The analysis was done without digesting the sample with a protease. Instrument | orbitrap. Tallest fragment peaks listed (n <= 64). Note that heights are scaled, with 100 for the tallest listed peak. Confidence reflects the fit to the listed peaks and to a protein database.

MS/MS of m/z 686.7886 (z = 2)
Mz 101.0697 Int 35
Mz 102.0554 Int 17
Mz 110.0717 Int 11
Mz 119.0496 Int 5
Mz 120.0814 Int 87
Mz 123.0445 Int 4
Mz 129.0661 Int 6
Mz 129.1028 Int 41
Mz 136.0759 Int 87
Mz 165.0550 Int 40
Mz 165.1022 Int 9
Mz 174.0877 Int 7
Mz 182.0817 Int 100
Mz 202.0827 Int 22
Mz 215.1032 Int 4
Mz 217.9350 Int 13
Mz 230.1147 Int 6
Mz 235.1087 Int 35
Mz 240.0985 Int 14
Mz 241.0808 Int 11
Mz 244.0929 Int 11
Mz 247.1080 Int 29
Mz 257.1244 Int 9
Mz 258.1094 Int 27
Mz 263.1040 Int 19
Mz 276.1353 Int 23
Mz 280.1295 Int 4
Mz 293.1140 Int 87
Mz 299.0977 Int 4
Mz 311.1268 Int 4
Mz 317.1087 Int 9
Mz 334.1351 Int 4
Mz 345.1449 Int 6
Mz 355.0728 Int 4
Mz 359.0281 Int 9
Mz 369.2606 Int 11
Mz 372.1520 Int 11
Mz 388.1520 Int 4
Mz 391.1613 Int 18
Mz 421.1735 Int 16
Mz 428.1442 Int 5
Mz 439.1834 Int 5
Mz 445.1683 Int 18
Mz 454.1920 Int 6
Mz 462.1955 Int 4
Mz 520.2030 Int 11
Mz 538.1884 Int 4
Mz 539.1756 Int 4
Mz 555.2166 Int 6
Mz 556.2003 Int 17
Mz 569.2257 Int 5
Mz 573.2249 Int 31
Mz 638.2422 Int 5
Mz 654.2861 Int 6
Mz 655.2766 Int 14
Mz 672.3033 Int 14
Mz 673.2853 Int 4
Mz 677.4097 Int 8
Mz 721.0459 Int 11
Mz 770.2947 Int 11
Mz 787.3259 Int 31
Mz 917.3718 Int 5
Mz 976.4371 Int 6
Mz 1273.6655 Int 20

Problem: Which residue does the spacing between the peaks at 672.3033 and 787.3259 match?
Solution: That is a gap of 115.0226, so it matches aspartate (D) (residue mass 115.0269).

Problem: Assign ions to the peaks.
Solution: 101.0697: Imm-Q; 102.0554: Imm-E; 120.0814: Imm-F; 136.0759: Imm-Y; 174.0877: a_2; 182.0817: y_1; 202.0827: b_2; 215.1032: int VD; 230.1147: int QE-28; 235.1087: int DF-28; 240.0985: int QE-18; 244.0929: int DQ; 257.1244: int QQ; 258.1094: int QE; 263.1040: int DF; 276.1353: int FQ; 293.1140: y_2-18; 299.0977: b_3-18; 311.1268: y_2; 317.1087: b_3; 372.1520: int DQQ; 391.1613: int DFQ; 421.1735: y_3-18; 428.1442: b_4-17; 439.1834: y_3; 445.1683: b_4; 520.2030: int DFQE; 555.2166: b_5-18; 556.2003: b_5-17; 569.2257: y_4-17; 573.2249: b_5; 654.2861: b_6-18; 655.2766: b_6-17; 672.3033: b_6; 770.2947: b_7-17; 787.3259: b_7; 917.3718: b_8-17

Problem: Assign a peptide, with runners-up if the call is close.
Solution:
#1 NSDQQVDFQEY, almost certain, 99%

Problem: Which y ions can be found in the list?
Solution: y1, y2 and y3.

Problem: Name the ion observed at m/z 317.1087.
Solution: m/z 317.1087 is assigned as b_3, that is, the first 3 residues (NSD), charge 1+.